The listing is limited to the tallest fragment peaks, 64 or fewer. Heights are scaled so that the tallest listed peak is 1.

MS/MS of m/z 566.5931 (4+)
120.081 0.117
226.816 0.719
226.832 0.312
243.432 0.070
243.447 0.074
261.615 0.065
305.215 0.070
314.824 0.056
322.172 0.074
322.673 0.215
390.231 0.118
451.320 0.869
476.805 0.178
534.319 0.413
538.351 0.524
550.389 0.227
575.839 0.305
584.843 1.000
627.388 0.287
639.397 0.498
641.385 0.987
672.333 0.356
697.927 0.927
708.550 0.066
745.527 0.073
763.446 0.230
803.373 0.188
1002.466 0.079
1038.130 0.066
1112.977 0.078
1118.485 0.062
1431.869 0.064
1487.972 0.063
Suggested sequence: (+304.21)-NTK(+304.21)DTILMVTSK(+304.21) - 99%
Mods: a TMTpro tag on the N-terminus, a TMTpro tag on K3 and a TMTpro tag on K12
Elemental formula: C81[13C]21H178N18[15N]6O29S
Error: -0.3 ppm
Cleavages seen: 9 of 11
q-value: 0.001
Observed mass: 2262.343 Da
Residues whose order the peaks leave open: N1-K3
Peak labels: 305.22 = intact tag; 451.32 = y1; 476.81 = b3++; 534.32 = b4++; 538.35 = y2; 575.84 = b5-H2O++; 584.84 = b5++; 639.40 = y3; 641.39 = b6++; 697.93 = b7++; 763.45 = b8++

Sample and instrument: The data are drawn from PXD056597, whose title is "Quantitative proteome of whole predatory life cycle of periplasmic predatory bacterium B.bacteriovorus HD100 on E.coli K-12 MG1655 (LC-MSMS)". The specimen is from Bdellovibrio bacteriovorus HD100. Conditions of this sample: strain: HD100 and K-12 MG1655; material: cell pellet; genotype: wild type; medium: Ca/HEPES buffer. The enzyme used for digestion was trypsin. Spectra from Orbitrap Fusion Lumos.